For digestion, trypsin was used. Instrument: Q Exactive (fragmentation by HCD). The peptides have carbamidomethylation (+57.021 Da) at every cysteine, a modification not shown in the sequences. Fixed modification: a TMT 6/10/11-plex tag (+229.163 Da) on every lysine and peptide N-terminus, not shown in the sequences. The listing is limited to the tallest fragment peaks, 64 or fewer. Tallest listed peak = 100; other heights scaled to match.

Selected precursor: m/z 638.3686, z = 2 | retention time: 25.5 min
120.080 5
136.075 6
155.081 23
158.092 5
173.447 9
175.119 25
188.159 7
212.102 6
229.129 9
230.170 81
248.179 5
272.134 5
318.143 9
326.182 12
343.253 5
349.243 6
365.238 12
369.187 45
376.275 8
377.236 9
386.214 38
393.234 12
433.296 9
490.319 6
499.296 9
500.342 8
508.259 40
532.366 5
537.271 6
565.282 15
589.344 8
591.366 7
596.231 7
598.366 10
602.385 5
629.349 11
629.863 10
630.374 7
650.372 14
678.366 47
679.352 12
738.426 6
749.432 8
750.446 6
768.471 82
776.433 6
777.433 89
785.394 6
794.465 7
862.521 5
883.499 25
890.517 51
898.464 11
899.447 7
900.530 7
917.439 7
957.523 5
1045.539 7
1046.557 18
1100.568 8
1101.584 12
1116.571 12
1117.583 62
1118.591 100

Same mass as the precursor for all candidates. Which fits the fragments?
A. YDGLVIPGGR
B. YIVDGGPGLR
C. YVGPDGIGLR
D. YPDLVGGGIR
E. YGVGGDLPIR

Option: A; peptide: YDGLVIPGGR.

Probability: 0.99
Assignments: b5 777.433, y8 768.471, cleaved tag 230.170, b6 890.517, b4 678.366, y4-17 369.187, b2 508.259, y4 386.214, y9 883.499, y1 175.119, int(PG) 155.081, b3 565.282, a4 650.372, b1 393.234, a1 365.238, y6 598.366, y5 499.296, int(PGG) 212.102, imm(Y) 136.075, y1-17 158.092, a6 862.521, y3-17 272.134